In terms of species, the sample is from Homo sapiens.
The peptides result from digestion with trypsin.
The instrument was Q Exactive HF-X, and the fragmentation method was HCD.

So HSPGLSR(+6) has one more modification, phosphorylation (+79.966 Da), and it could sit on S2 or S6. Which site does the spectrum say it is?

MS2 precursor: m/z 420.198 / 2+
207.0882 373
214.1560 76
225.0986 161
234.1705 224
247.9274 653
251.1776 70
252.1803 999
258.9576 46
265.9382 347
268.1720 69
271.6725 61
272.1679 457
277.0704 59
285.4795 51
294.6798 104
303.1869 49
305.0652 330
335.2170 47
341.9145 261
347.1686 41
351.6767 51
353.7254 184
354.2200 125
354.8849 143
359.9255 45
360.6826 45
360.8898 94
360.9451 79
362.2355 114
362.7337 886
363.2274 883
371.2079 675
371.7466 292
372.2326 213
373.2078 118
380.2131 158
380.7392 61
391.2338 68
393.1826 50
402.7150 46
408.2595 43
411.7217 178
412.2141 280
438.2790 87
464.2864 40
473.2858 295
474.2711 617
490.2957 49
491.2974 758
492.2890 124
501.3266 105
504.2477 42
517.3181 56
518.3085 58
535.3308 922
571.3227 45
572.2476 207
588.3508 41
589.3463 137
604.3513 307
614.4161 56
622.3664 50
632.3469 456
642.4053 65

The modification lies on S2, hence HS(ph)PGLSR(+6). Localization to S2 is in line with b2 at 305.0652, y4 at 438.2790 and y5 at 535.3308; localization to S6 is not.

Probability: 0.99
Ions assigned: 268.1720: y2; 438.2790: y4; 535.3308: y5; 305.0652: b2; 517.3181: y5-H2O; 518.3085: y5-NH3; 604.3513: y6-H3PO4; 207.0882: b2-H3PO4; 277.0704: a2; 371.2079: p-H3PO4 2+